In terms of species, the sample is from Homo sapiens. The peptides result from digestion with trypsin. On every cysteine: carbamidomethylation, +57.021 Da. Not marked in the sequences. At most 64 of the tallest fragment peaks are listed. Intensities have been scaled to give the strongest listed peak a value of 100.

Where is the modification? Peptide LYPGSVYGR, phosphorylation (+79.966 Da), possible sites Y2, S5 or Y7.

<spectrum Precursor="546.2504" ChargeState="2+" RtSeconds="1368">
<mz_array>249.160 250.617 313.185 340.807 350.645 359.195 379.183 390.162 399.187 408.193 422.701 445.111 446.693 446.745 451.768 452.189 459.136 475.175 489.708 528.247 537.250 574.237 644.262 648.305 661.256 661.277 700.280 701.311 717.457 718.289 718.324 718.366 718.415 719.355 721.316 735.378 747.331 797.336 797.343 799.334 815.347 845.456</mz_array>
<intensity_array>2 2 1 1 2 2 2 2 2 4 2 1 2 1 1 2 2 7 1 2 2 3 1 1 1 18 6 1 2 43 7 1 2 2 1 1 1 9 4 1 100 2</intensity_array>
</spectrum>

Y7 bears the modification, and the peptide is LYPGSVY[Phospho]GR. Y7 accounts for y3 at 475.175 and y4 at 574.237, which S5 cannot do. Putting the modification on Y7 matches y5 at 661.277, y6 at 718.289 and y7 at 815.347; putting it on Y2 does not.

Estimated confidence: 0.99
Interpreted peaks: 249.160 (a2), 350.645 (y6-H2O(2+)), 475.175 (y3), 489.708 (y8(2+)), 537.250 (precursor-H2O(2+)), 574.237 (y4), 661.277 (y5), 700.280 (y6-H2O), 718.289 (y6), 797.336 (y7-H2O), 815.347 (y7)